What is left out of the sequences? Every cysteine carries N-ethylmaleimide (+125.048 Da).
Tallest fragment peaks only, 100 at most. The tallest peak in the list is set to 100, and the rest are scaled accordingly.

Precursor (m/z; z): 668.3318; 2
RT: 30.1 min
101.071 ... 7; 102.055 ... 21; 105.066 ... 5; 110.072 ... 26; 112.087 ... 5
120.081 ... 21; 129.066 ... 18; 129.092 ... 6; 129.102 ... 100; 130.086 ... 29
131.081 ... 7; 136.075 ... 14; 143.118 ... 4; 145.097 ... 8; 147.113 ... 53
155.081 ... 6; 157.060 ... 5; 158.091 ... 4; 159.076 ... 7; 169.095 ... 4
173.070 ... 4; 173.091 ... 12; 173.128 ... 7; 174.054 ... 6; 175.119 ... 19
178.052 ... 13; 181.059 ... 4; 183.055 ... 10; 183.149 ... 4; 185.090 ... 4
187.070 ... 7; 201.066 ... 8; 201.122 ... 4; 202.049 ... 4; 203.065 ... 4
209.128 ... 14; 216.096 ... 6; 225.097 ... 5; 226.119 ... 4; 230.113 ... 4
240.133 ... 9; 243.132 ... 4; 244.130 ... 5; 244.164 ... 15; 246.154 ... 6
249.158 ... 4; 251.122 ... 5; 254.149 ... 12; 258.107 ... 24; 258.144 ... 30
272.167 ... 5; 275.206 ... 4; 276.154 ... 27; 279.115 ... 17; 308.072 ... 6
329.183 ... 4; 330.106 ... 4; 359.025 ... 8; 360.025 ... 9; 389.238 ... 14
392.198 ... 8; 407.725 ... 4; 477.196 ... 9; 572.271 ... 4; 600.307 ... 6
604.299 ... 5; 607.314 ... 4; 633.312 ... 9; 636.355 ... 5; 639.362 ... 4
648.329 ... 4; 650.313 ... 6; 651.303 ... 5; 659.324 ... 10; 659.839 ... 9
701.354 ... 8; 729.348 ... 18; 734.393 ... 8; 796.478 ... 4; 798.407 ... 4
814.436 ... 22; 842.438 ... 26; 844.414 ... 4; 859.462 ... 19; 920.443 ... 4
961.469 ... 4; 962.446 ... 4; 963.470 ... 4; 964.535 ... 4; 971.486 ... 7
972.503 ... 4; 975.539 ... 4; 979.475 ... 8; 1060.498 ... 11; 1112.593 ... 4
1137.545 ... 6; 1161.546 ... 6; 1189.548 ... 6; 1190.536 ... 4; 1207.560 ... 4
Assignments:
y1 +K: 147.113
y2 +E: 276.154
y4 +LW(diox): 607.314
y7 +SRE: 979.475
y9 2+ +EV: 604.299
b2 +AG: 129.066
b3 +E: 258.107
b6 +VSR: 600.307
b7 +E: 729.348
b8 +L: 842.438
b9 +W(diox): 1060.498
b10 +E: 1189.548
y1-H2O: 129.102
y1-NH3: 130.086
y2-H2O: 258.144
y3-NH3: 477.196
y7-H2O: 961.469
y7-NH3: 962.446
a2: 101.071
a3: 230.113
a7: 701.354
a8: 814.436
a10: 1161.546
precursor-H2O 2+: 659.324
imm E: 102.055
imm R-NH3: 112.087
Interpretation: AGEVSRELW(diox)EK, high, 90%
Modifications: dioxidation on W9
Formula: C57H90N16O21
Calculated monoisotopic mass: 1334.6466 Da
Precursor error: +1.8 ppm
Intensity explained: 47%
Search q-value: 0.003
Source protein: Long-chain specific acyl-CoA dehydrogenase, mitochondrial (Acadl, P15650)
Observed mass: 1334.649 Da

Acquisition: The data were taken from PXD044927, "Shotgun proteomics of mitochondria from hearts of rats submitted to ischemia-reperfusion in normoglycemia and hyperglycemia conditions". Sampled organism(s): Rattus norvegicus. Recorded for this sample: material: cardiac mitochondria; treatment: ex vivo ischemia-reperfusion; medium: hyperglycemic Krebs-Henseleit buffer. The proteins were cleaved with trypsin. MS instrument: Q Exactive HF.